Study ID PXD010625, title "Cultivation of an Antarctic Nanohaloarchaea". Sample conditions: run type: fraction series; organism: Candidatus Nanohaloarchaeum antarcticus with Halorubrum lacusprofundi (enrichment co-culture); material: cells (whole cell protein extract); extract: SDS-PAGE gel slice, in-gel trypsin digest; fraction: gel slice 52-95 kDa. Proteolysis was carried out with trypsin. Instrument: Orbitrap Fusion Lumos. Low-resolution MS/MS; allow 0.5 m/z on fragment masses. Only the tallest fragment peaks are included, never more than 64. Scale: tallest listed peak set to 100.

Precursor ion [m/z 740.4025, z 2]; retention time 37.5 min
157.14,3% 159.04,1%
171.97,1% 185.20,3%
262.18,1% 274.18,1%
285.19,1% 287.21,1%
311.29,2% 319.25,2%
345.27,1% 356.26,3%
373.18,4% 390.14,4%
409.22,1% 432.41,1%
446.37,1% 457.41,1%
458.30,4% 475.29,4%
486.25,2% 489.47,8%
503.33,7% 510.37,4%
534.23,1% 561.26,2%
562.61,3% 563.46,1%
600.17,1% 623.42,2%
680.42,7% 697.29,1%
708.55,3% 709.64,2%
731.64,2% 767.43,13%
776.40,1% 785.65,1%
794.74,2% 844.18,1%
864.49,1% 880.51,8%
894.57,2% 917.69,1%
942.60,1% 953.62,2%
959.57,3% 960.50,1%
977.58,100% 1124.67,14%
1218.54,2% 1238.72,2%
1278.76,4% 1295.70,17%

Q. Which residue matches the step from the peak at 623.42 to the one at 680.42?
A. Subtraction gives 57.00, which matches the residue mass of glycine (G) (57.02).

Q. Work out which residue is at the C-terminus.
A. The residue is arginine (R).

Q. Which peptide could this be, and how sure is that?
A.
1. IQNFPISGITFSR (99%)

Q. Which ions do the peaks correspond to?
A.
157.14  y1-18
262.18  y2
356.26  b3
409.22  y3
475.29  a4
486.25  b4-17
489.47  y9^2
503.33  b4
510.37  y4
623.42  y5
680.42  y6
767.43  y7
880.51  y8
959.57  y9-18
977.58  y9
1124.67  y10

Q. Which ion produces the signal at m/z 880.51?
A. The signal at m/z 880.51 is annotated y8: the last 8 residues (ISGITFSR), charge 1+.

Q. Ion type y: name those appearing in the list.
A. y2, y3, y4, y5, y6, y7, y8, y9 and y10.